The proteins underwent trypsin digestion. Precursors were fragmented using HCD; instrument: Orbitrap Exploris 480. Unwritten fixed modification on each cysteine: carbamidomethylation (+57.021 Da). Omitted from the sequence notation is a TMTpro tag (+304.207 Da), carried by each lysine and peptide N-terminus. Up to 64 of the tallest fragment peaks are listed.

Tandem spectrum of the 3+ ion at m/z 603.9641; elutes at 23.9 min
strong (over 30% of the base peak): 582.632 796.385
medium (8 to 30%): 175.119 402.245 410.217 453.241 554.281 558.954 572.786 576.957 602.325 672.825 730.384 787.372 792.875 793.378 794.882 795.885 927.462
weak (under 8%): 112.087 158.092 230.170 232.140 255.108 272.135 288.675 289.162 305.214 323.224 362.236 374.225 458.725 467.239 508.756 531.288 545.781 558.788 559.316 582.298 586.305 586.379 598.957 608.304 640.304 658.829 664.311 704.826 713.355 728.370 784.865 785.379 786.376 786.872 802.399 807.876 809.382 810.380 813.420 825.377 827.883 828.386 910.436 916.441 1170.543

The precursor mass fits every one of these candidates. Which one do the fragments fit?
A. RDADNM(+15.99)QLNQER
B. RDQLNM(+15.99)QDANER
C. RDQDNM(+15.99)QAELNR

Answer: C
b and y ions matched to peaks: 2 for A, 2 for B and 11 for C.

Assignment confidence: very strong
Annotated peaks:
112.087,imm R-NH3
158.092,y1-NH3
175.119,y1
272.135,y2-NH3
288.675,b2^2
289.162,y2
305.214,cleaved tag
402.245,y3
410.217,b4^2
458.725,b5-NH3^2
467.239,b5^2
531.288,y4
559.316,b2-NH3
582.632,p-CH4SO^3
602.325,y5
640.304,b8^2
704.826,b9^2
713.355,y6-NH3
730.384,y6
802.399,b4-NH3
809.382,b11-H2O^2
813.420,y7-CH4SO
916.441,b5-NH3
927.462,y8-CH4SO
1170.543,y10-CH4SO